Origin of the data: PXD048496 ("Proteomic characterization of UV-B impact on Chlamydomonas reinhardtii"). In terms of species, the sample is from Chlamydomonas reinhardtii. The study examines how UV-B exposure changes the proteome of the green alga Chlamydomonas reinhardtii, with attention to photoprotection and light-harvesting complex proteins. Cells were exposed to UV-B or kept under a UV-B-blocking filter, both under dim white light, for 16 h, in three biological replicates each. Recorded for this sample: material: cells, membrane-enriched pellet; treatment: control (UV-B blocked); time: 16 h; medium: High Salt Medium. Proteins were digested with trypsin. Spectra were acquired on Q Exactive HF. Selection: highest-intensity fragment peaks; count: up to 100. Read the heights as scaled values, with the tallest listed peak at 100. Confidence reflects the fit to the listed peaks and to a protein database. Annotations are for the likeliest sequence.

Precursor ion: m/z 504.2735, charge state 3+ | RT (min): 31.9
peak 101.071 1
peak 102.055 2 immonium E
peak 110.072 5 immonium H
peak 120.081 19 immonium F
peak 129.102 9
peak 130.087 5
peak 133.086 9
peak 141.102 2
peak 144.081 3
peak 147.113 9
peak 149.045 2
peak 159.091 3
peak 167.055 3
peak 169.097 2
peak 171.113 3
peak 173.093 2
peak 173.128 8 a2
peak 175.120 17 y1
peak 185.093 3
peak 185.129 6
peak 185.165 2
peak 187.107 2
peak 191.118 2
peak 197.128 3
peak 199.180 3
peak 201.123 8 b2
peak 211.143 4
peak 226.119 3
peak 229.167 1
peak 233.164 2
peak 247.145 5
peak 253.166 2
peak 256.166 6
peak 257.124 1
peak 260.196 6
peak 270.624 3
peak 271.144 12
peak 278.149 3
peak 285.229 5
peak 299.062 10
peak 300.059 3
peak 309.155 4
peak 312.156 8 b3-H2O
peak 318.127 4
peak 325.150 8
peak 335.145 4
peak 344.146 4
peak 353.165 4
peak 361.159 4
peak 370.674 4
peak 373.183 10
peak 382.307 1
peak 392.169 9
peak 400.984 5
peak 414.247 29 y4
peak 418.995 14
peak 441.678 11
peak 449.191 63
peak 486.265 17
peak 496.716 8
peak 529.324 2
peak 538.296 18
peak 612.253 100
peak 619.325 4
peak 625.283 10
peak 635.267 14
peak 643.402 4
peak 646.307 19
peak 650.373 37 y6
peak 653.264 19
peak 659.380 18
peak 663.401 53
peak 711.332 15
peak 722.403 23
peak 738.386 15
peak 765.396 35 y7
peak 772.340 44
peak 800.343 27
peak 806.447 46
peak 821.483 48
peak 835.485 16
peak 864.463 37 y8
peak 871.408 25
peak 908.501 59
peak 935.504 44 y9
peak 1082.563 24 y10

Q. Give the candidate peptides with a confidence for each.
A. ISEVFAVDVHPAAR
P(correct): 0.99
Not ruled out: none found

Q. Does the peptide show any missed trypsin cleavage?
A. The peptide contains none.

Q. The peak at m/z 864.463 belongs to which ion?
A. That peak, m/z 864.463, is y8: the last 8 residues (VDVHPAAR), charge 1+.

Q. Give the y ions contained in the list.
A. y1, y4, y6, y7, y8, y9 and y10.

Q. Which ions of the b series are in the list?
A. b2.